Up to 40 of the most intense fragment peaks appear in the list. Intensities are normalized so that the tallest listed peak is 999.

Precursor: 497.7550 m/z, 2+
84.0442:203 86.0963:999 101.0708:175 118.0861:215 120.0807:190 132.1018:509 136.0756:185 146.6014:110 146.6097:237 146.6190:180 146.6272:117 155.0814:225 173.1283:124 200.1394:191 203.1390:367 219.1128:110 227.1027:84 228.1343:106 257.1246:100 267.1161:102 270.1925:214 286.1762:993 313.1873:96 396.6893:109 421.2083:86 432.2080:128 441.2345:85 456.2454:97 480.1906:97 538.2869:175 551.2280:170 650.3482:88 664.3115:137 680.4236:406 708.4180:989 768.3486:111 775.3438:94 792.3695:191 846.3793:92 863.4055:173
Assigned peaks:
132.1018 y(1) +L
203.1390 y(2) +A
480.1906 b(4)
551.2280 b(5) +A
664.3115 b(6) +L
792.3695 b(7) +Q
863.4055 b(8) +A
313.1873 y(3)-H2O
775.3438 b(7)-NH3
846.3793 b(8)-NH3
267.1161 a(2)
257.1246 int NAA
84.0442 imm. Q-NH3
86.0963 imm. L/I
101.0708 imm. Q
136.0756 imm. Y
Candidate: YMNAALQAL
Reliability: confident
Intensity explained: 41%; Bonds covered: 5 of 8; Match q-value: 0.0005; Order taken from the database: Y1-A4
Apparently also in the isolation window: NLLDPPPEV, 2+, precursor 497.27. Ions: y(1) 118.0861, b(2) 228.1343, y(4) 441.2345, b(4) 456.2454, y(5) 538.2869, b(6) 650.3482

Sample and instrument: Species: Homo sapiens. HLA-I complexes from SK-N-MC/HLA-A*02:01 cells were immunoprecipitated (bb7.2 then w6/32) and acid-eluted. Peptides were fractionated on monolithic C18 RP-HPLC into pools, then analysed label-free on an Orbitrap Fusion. Recorded for this sample: run type: fraction series; strain: SK-N-MC expressing HLA-A*02:01; material: cells; health: Ewing sarcoma; treatment: interferon gamma; dose: 100 IU/mL; time: 24 h; extract: HLA class I peptides (bb7.2 immunoprecipitation); fraction: 2. Take into account that no protease digestion was applied to these peptides. Fragmentation: HCD; instrument: Orbitrap Fusion.